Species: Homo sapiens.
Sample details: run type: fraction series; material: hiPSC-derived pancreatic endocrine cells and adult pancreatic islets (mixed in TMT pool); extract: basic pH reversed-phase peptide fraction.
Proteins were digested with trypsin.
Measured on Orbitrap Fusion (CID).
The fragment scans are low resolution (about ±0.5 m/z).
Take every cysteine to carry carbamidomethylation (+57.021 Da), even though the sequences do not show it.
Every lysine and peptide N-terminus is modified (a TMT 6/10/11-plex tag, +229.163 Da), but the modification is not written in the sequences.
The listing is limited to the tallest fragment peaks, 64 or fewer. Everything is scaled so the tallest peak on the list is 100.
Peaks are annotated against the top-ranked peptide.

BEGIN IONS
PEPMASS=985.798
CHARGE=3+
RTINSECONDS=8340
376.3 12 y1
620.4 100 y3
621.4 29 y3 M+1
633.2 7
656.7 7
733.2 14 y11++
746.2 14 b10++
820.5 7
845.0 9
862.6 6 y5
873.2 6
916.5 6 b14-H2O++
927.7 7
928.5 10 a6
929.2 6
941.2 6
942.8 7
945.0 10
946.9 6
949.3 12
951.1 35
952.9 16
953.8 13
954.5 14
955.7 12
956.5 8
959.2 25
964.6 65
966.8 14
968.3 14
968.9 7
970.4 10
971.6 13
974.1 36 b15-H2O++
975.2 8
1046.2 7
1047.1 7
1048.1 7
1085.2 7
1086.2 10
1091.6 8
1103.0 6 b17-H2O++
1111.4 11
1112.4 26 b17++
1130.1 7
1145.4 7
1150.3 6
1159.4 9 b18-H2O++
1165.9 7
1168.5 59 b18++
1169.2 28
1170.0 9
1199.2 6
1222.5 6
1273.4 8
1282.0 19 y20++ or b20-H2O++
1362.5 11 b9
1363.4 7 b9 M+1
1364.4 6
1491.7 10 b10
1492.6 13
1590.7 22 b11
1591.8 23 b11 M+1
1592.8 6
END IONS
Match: YGVYEDENYEVGSDDEEIPFK [firm, 99%]
Mods: only the fixed ones
Cleavages seen: 7 of 20
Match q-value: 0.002
Observed mass: 2954.372 Da